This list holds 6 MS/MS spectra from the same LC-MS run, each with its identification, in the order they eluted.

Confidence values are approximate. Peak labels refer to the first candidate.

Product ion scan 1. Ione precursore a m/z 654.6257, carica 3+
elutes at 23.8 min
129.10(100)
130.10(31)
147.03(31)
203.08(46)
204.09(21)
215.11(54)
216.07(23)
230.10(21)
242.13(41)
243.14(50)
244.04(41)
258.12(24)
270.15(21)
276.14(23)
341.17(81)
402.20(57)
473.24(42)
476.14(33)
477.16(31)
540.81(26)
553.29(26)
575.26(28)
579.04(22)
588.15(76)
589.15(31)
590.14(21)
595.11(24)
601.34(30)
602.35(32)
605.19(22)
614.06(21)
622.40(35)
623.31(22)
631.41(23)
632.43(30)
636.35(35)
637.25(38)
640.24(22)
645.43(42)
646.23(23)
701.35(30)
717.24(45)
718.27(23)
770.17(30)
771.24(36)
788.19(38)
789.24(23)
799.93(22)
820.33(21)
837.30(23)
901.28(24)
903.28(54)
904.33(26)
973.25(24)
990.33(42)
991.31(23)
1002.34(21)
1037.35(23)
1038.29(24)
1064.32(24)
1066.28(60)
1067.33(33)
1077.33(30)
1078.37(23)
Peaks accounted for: 588.15: y6 or y12++; 402.20: y4; 903.28: y9; 215.11: a2; 243.14: b2; 717.24: y7; 990.33: y10; 473.24: y5; 788.19: b7; 771.24: b7-NH3; 147.03: y1; 1077.33: y11; 701.35: b6; 904.33: y9 isotope; 789.24: b7 isotope; 631.41: y13++; 718.27: y7 isotope; 991.31: y10 isotope; 1078.37: y11 isotope; 820.33: b16-H2O++
Likeliest peptide: (ac)-AEKDTNSPSSGEEDAPASK (0.99)
Monoisotopic mass: 1960.8498 Da; Bonds covered: 10 of 18; Stretches of unproven order: A1-E2, K3-N6, G11-E12, E13-D14, P16-S18

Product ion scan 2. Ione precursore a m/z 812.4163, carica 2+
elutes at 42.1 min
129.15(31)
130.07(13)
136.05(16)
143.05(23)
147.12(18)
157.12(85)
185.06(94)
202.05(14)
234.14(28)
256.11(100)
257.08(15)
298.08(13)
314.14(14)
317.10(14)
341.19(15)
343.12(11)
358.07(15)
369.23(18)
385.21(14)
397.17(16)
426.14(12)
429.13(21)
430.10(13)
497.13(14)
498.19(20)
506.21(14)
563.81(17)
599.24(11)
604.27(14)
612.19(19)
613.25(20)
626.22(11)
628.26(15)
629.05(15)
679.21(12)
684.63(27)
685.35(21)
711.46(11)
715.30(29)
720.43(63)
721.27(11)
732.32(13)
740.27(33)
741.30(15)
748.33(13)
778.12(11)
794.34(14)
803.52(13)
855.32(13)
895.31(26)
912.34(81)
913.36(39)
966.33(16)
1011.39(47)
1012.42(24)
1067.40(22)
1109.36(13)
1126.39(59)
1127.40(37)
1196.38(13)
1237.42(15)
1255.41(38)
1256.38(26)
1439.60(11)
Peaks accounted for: 256.11: b3; 185.06: b2; 157.12: a2; 912.34: y8; 720.43: y13++; 1126.39: y10; 1011.39: y9; 913.36: y8 isotope; 1255.41: y11; 1127.40: y10 isotope; 740.27: y6; 129.15: y1-H2O; 234.14: y2; 1256.38: y11 isotope; 895.31: y8-NH3; 498.19: y4 or b5; 613.25: b6; 612.19: y5; 147.12: y1; 369.23: b4; 563.81: y10++ or b11++; 397.17: y3; 136.05: Imm-Y; 341.19: a4; 628.26: y11++; 741.30: y6 isotope; 506.21: y9++; 855.32: y7; 1109.36: y10-NH3 or b11-NH3; 803.52: precursor-H2O++; 1439.60: y13
Likeliest peptide: AIALEDVGDKNTYSK (0.99)
Monoisotopic mass: 1622.8152 Da; Bonds covered: 12 of 14; Stretches of unproven order: A1-I2, N11-T12

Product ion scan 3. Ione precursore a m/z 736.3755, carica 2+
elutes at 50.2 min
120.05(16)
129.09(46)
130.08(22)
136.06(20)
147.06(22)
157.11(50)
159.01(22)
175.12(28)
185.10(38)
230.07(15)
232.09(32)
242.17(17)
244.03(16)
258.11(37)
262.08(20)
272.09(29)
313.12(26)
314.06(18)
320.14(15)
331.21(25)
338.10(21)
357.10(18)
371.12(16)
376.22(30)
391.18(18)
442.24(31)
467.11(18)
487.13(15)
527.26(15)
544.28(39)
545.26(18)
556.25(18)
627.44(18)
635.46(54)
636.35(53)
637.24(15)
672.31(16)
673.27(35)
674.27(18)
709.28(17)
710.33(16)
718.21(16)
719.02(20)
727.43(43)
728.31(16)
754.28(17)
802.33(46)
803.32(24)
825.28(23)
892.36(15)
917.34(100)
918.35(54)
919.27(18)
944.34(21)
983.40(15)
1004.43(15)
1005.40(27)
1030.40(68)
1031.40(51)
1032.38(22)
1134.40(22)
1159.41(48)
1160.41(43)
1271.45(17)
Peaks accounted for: 917.34: y9; 1030.40: y10; 918.35: y9 isotope; 1031.40: y10 isotope; 157.11: a2; 1159.41: y11; 802.33: y8; 1160.41: y11 isotope; 727.43: precursor-H2O++; 544.28: y6; 185.10: b2; 673.27: y7; 232.09: y2; 442.24: b4; 175.12: y1; 313.12: b3; 331.21: y3; 803.32: y8 isotope; 545.26: y6 isotope; 674.27: y7 isotope; 487.13: y5; 527.26: a5 or y6-NH3
Likeliest peptide: ALQELDEEGGVVGR (0.99)
Monoisotopic mass: 1470.7314 Da; Bonds covered: 11 of 13; Stretches of unproven order: A1-L2, G10-V11

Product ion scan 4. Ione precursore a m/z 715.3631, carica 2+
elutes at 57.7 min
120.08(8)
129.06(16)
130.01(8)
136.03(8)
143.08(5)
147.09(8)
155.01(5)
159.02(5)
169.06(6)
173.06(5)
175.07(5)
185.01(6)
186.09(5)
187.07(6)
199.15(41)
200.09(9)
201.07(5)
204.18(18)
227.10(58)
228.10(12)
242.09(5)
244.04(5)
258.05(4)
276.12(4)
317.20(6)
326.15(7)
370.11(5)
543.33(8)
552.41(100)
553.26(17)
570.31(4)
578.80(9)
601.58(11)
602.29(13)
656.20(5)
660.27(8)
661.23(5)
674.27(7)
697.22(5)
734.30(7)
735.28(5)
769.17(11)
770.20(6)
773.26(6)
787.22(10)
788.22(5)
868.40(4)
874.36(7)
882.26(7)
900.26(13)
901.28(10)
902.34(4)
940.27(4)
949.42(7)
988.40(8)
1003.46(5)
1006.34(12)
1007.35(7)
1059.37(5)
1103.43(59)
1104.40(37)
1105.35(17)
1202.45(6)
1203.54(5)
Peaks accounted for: 129.06: y1-H2O; 578.80: y11++; 147.09: y1; 543.33: y5-H2O; 660.27: y6; 988.40: y9; 874.36: y8; 169.06: b2-H2O; 187.07: b2; 159.02: a2; 258.05: y2-H2O; 276.12: y2
Likeliest peptide: EGSPANTIVDGLEK (0.90)
Monoisotopic mass: 1428.7096 Da; Bonds covered: 7 of 13; Stretches of unproven order: E1-G2, P4-A5, T7-I8, V9-L12

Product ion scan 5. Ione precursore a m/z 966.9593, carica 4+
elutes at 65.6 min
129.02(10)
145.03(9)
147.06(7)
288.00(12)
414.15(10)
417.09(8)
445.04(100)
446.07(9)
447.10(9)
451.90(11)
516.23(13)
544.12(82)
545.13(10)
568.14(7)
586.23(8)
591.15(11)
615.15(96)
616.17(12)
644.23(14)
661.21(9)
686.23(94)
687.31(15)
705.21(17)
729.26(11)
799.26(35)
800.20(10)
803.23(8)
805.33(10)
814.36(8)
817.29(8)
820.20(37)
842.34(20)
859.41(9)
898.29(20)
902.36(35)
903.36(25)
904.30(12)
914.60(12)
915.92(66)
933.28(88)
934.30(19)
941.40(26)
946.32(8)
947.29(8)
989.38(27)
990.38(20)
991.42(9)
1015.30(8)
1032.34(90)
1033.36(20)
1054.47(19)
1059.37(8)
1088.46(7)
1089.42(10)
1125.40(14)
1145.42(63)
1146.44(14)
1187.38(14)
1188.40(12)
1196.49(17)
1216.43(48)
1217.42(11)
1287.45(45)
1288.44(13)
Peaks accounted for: 686.23: b14++; 933.28: y19++; 915.92: b19++; 902.36: y10; 989.38: y11; 903.36: y10 isotope; 990.38: y11 isotope; 842.34: b9-NH3; 1187.38: b12; 644.23: y7-NH3; 1188.40: b12 isotope; 451.90: y10++; 805.33: y9; 414.15: y4-H2O; 129.02: y1-H2O; 661.21: y7; 859.41: b9; 946.32: b10; 1059.37: b11; 1088.46: y12; 147.06: y1
Likeliest peptide: AKDATEDAGSLQPSTTEGAAVVEC(cam)TATDVSPGSTAGDVAK (0.90)
Monoisotopic mass: 3863.7855 Da; Bonds covered: 13 of 39; Stretches of unproven order: A1-G9, P13-S14, T15-A19, A20-V21, V22-D28, G32-S33, T34-A39

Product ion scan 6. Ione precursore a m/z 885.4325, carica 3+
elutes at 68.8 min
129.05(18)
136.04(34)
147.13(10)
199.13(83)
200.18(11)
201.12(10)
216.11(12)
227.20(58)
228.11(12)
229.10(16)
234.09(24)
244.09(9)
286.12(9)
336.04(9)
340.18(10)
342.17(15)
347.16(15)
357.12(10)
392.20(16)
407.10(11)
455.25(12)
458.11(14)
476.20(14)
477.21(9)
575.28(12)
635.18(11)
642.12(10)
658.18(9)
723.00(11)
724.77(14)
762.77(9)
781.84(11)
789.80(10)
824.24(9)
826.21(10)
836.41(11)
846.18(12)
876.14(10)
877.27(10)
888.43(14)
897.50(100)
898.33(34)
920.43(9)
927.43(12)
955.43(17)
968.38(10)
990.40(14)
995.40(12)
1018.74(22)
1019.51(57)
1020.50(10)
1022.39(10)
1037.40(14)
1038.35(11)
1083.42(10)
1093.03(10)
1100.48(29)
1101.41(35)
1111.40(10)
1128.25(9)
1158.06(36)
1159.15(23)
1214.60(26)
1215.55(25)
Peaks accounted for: 897.50: y16++; 199.13: a2; 227.20: b2; 1158.06: y21++; 136.04: Imm-Y; 1100.48: y20++; 1214.60: y22++; 234.09: y2; 129.05: y1-H2O; 955.43: y17++; 347.16: y3; 458.11: y4-H2O; 990.40: y18++; 476.20: y4; 216.11: y2-H2O; 575.28: y5; 455.25: b4; 968.38: y8; 340.18: b3; 1083.42: y9; 147.13: y1
Likeliest peptide: ILLDYGADPTGRSPDDETYVEISK (0.99)
Monoisotopic mass: 2653.2759 Da; Bonds covered: 13 of 23; Stretches of unproven order: Y5-G6, P9-D15, E17-Y19

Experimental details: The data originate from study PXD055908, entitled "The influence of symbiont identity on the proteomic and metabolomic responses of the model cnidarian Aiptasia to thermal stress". Sample origin: Exaiptasia diaphana. The protease here was trypsin. These are HCD spectra acquired on Orbitrap Fusion Lumos. Fragment masses are of low resolution, good to about 0.5 m/z.